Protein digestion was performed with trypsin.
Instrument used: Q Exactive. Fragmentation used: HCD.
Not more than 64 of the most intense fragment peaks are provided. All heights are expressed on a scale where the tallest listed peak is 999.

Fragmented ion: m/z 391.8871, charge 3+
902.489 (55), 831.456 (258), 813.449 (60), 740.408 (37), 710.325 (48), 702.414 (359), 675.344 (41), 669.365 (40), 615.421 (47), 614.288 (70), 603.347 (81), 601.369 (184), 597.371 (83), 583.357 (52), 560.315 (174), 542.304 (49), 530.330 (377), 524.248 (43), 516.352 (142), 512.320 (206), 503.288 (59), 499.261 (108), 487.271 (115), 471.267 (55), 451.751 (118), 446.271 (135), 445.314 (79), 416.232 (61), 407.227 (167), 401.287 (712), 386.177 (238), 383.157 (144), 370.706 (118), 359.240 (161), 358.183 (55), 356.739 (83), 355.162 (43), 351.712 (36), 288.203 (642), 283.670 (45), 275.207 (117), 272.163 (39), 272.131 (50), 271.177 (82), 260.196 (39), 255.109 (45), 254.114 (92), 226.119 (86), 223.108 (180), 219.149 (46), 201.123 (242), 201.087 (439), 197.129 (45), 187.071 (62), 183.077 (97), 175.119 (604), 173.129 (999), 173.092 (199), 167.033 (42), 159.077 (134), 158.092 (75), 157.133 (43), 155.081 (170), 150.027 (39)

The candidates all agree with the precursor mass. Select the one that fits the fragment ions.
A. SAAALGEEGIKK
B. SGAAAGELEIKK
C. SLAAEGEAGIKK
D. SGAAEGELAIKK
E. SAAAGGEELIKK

Selected: C, SLAAEGEAGIKK. Tally of matched b and y ions: 3 for A, 1 for B, 12 for C, 1 for D and 2 for E.

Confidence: 99%
Marked peaks: 173.129 (a2) | 702.414 (y7) | 831.456 (y8) | 201.123 (b2) | 407.227 (y8-H2O^2) | 516.352 (y5) | 451.751 (y9^2) | 275.207 (y2) | 487.271 (y10^2) | 445.314 (y4) | 416.232 (y8^2) | 813.449 (y8-H2O) | 902.489 (y9) | 272.163 (b3) | 351.712 (y7^2)